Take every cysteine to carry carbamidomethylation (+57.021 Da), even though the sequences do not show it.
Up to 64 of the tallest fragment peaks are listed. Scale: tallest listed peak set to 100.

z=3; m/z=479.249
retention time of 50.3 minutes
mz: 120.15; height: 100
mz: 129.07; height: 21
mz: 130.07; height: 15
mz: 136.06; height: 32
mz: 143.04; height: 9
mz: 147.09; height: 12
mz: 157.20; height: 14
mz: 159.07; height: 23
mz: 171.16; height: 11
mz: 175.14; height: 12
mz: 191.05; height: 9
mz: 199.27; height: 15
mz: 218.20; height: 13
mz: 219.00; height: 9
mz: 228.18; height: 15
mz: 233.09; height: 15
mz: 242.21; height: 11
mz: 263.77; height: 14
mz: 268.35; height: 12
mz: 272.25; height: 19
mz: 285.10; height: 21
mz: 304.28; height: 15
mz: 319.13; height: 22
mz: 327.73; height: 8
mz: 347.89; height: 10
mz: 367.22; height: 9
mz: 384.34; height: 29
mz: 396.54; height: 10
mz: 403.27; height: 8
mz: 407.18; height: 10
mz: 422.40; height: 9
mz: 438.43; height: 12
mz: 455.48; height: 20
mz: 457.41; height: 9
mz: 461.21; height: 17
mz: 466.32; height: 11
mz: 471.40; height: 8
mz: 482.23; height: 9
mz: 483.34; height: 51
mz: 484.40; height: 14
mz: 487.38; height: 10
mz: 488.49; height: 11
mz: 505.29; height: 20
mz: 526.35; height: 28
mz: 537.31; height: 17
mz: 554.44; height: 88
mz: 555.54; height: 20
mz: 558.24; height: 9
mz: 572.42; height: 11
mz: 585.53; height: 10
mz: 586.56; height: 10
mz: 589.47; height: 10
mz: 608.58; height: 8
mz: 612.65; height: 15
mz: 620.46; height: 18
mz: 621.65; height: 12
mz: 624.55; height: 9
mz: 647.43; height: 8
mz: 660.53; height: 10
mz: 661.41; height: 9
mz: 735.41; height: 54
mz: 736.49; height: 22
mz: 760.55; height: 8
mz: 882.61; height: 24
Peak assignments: 147.09 [y1 +K]; 218.20 [y2 +A]; 319.13 [y3 +T]; 505.29 [y4 +W]; 620.46 [y5 +D]; 735.41 [y6 +D]; 882.61 [y7 +F]; 285.10 [b2 +QR]; 384.34 [b3 +V]; 483.34 [b4 +V]; 242.21 [b4(2+)]; 554.44 [b5 +A]; 487.38 [y4-18]; 466.32 [b8(2+) or b4-17]; 120.15 [immonium F]; 159.07 [immonium W]; 484.40 [b4+i]; 555.54 [b5+i]; 736.49 [y6+i]
Candidates: {"QRVVAFDDWTAK": 0.95}
Cleavages seen: 10 of 11
Neutral mass: 1434.725 Da
Residues whose order the peaks leave open: Q1-R2

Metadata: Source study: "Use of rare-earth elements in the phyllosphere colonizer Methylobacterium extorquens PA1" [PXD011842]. Source species: Methylorubrum extorquens PA1. Experimental condition: strain: PA1; material: bacterial cells. Digestion: trypsin. Instrument used: Orbitrap Fusion. Fragmentation used: HCD. Fragment tolerance: 0.5 m/z.